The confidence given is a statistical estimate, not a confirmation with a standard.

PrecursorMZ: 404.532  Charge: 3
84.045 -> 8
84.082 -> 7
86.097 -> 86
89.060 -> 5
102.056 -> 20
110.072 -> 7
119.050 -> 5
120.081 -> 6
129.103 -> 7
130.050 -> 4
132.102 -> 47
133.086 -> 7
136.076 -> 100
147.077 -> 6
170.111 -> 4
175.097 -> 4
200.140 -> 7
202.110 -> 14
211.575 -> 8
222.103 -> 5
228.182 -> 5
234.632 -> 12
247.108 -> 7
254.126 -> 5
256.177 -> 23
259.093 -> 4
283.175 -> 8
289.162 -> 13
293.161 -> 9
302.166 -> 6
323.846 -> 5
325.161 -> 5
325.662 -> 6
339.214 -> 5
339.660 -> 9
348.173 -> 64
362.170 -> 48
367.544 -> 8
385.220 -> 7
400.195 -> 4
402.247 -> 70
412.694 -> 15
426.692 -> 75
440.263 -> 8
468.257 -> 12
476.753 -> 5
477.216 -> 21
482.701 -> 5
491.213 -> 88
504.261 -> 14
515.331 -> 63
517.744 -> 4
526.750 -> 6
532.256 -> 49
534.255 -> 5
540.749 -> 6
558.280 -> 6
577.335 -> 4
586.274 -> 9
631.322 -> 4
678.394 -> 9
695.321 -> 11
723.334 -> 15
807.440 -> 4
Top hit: RENWHEEVL
Reliability: 0.99
Also possible: nothing close
PTMs: none | Calculated monoisotopic mass: 1210.5731 Da | Explained intensity: 38% | Bonds covered: 6 of 8 | Source protein: Transformation/transcription domain-associated protein (TRRAP, Q9Y4A5) | Position in protein: 3329-3337 | Neutral mass: 1210.574 Da
Fragment ions: 132.102 is y1, 400.195 is b3, 586.274 is b4, 723.334 is b5, 362.170 is b5^2, 426.692 is b6^2, 491.213 is b7^2, 540.749 is b8^2, 482.701 is b7-NH3^2, 558.280 is a4, 84.045 is immonium E-H2O, 86.097 is immonium L/I, 102.056 is immonium E, 110.072 is immonium H

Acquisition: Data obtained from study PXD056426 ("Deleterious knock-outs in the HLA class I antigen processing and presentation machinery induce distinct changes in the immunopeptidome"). The biological source of the sample is Homo sapiens. Conditions of this sample: strain: HAP1; material: cultured cells; extract: HLA class I immunopeptides (W6/32 immunoprecipitation). Keep in mind that nobody digested this sample with a protease before measuring it. These are HCD spectra acquired on Q Exactive HF.